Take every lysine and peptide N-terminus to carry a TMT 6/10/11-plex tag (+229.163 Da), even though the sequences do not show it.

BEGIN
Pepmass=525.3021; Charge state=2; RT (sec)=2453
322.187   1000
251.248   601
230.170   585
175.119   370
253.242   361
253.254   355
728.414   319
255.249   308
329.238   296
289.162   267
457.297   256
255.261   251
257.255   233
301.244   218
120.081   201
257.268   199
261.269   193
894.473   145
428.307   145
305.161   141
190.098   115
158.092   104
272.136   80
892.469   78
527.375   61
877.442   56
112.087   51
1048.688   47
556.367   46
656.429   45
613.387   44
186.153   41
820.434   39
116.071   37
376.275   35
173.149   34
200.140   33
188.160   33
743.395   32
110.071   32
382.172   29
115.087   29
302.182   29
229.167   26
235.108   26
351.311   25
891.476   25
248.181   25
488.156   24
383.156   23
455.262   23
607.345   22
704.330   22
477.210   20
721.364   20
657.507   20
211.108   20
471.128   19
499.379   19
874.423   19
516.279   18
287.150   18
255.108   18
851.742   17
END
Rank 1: VQVGDFR
Match probability: 0.99
Chemical formula: C44[13C]4H77N12[15N]O13
Calculated mass: 1048.5868 Da
Precursor mass error: +2.7 ppm
Share of listed intensity explained: 46%
Protein: Serpin domain-containing protein (KIW84_051541, A0A9D4WMC9)
Position in protein: 271-277
Species: Pisum sativum
Residues the ladder does not order: none
Explained peaks: Imm-R-17 112.087 | Imm-F 120.081 | y1-17 158.092 | y1 175.119 | tag ion 230.170 | a1 301.244 | y2-17 305.161 | y2 322.187 | b1 329.238 | b2 457.297 | y4-17 477.210 | b3 556.367 | b4 613.387 | y6-17 704.330 | y6 721.364 | b5 728.414

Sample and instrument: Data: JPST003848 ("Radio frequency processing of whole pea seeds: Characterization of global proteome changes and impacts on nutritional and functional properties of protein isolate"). The sample is from Lathyrus oleraceus subsp. oleraceus. Peptides were produced with trypsin as the protease. Recorded on Q Exactive.